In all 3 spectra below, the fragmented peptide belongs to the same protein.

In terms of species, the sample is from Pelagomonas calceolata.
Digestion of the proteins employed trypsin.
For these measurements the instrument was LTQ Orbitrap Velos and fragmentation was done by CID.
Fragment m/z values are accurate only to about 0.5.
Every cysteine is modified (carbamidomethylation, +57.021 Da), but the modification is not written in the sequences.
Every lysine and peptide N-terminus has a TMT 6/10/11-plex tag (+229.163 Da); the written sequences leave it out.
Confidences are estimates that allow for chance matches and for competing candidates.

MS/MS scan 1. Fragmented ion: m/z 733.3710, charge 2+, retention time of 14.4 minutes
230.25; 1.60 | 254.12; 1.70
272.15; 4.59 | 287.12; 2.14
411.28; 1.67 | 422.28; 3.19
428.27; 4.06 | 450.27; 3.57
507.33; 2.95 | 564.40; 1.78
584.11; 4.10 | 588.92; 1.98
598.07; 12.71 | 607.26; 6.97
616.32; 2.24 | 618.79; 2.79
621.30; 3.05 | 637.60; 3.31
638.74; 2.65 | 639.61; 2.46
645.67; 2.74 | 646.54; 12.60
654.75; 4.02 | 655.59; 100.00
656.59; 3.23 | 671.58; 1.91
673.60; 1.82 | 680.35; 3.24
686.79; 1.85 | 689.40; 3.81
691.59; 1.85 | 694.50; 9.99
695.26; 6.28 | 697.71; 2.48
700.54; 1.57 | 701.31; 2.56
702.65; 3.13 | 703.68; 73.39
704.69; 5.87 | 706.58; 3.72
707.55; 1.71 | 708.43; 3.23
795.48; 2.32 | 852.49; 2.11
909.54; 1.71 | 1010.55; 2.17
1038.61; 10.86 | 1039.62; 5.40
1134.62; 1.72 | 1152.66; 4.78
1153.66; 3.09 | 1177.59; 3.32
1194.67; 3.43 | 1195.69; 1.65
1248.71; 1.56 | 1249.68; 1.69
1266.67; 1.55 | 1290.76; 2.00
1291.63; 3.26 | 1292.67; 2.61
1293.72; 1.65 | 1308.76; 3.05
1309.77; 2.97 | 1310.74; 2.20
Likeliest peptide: GYGGGSSGGERPR
Posterior probability: 99%
Other possibilities: nothing close
Peak annotations:
272.15: y2
287.12: b1
422.28: a2
428.27: y3
450.27: b2
507.33: b3
598.07: b11(2+)
621.30: b5
646.54: b12(2+)
680.35: a6
708.43: b6
795.48: b7
852.49: b8
1010.55: a10
1038.61: b10
1039.62: b10 isotope
1177.59: b11-NH3
1194.67: b11
1195.69: b11 isotope
1291.63: b12
1292.67: b12 isotope

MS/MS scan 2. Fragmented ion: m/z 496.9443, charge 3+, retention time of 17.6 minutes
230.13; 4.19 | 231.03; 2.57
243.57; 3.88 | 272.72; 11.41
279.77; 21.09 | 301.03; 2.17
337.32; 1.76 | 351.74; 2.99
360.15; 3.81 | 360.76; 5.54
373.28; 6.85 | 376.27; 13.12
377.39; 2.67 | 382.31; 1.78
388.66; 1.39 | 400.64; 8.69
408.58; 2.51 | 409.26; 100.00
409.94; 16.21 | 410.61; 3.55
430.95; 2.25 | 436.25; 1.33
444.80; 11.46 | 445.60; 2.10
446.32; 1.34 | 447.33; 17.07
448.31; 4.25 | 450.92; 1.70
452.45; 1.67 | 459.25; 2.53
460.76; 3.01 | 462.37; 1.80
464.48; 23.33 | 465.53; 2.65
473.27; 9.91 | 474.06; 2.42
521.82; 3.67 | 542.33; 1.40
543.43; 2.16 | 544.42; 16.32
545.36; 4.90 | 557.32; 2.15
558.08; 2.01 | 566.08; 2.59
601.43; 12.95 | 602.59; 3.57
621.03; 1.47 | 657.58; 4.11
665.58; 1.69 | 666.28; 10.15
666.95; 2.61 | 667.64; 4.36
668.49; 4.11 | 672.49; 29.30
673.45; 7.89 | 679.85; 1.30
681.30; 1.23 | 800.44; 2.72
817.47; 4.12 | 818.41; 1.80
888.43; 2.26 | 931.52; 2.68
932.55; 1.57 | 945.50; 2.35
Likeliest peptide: RGDSGDAGPAK
Posterior probability: 99%
Other possibilities: nothing close
Peak annotations:
272.72: y3(2+)
279.77: b3(2+)
351.74: b5(2+)
376.27: y1
377.39: y1 isotope
400.64: b6-H2O(2+) or b6-NH3(2+)
409.26: b6(2+)
444.80: b7(2+)
447.33: y2
448.31: y2 isotope
464.48: b8-H2O(2+)
473.27: b8(2+)
521.82: b9(2+)
544.42: y3
545.36: y3 isotope
557.32: b10(2+)
601.43: y4
602.59: y4 isotope
672.49: y5
673.45: y5 isotope
800.44: b6-NH3
817.47: b6
818.41: b6 isotope
888.43: b7
931.52: y8
932.55: y8 isotope
945.50: b8

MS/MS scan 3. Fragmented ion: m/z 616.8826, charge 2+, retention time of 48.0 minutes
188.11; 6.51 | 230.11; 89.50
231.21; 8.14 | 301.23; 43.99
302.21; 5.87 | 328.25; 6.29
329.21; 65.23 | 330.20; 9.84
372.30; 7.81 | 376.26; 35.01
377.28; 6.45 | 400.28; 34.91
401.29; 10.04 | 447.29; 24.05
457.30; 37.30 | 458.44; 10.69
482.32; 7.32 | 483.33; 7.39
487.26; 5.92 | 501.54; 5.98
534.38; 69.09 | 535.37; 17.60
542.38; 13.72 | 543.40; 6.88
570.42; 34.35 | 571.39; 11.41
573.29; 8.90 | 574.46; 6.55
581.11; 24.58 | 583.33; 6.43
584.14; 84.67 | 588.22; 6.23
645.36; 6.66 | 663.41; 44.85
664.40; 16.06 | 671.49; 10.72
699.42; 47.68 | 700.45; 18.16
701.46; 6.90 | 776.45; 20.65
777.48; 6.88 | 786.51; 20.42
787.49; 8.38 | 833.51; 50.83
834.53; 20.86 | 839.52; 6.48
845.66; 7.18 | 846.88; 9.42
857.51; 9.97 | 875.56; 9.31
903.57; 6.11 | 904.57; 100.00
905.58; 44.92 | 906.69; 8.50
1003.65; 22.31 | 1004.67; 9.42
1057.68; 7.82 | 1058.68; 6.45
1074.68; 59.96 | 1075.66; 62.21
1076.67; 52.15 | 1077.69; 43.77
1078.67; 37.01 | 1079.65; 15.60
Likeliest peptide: VAGLESAK
Posterior probability: 99%
Other possibilities: nothing close
Peak annotations:
301.23: a1
329.21: b1
372.30: a2
376.26: y1
377.28: y1 isotope
400.28: b2
401.29: b2 isotope
447.29: y2
457.30: b3
458.44: b3 isotope
534.38: y3
535.37: y3 isotope
542.38: a4
570.42: b4
571.39: b4 isotope
645.36: y4-H2O
663.41: y4
664.40: y4 isotope
699.42: b5
700.45: b5 isotope
776.45: y5
777.48: y5 isotope
786.51: b6
787.49: b6 isotope
833.51: y6
834.53: y6 isotope
839.52: b7-H2O
857.51: b7
904.57: y7
905.58: y7 isotope

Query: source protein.
W2 domain-containing protein (PECAL_6P11520, A0A8J2T1S9).

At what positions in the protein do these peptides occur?
GYGGGSSGGERPR (112-124), RGDSGDAGPAK (130-140), VAGLESAK (316-323).

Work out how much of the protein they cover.
The protein has 486 residues and they cover 32 of them (7%).